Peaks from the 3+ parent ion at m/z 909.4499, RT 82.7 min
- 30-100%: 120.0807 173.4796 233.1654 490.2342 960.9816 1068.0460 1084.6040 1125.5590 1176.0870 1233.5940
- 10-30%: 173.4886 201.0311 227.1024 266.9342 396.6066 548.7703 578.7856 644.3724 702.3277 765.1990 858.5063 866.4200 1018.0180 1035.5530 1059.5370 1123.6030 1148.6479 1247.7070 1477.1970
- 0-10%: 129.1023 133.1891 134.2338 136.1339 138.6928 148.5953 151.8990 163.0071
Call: FLDTDTIC(cam)YRVEEPETLVELQR [0.90]
Chemical formula: C119H188N30O41S
Error: +0.4 ppm
Bonds covered: 8 of 21
Assigned peaks: 1233.5940 y20++, 120.0807 F immonium, 233.1654 a2+, 1068.0460 y17++, 960.9816 y15++, 1176.0870 y19++, 1125.5590 y18++, 1084.6040 y9+, 858.5063 y7+, 1059.5370 y17-NH3++, 644.3724 y5+, 227.1024 int EP

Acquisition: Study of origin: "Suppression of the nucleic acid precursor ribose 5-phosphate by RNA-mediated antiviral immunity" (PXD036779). The biological source of the sample is Homo sapiens. The study asks how the antiviral kinase PKR changes host glucose metabolism, and proposes that it phosphorylates and inhibits ribose 5-phosphate isomerase A (RPIA). In this proteomics part, split-Venus-tagged RPIA was co-expressed in PKR-suppressed HEK293 cells with either wild-type PKR or kinase-dead PKR (K296R). Complexes were captured by GFP-Trap to map phosphorylated residues. GFP-Trap capture from RIPA lysates; TCEP/CAA reduction-alkylation, trypsin digestion; nanoLC on Acclaim PepMap C18 (50 cm), 98 min gradient; Orbitrap Fusion Tribrid, DDA; Byonic search for phosphosites. Conditions of this sample: strain: HEK293 (PKR suppressed); material: cells; time: 48 h after transfection; extract: GFP-Trap pull-down, tryptic digest. Cleaved with trypsin. Instrument | Orbitrap Fusion.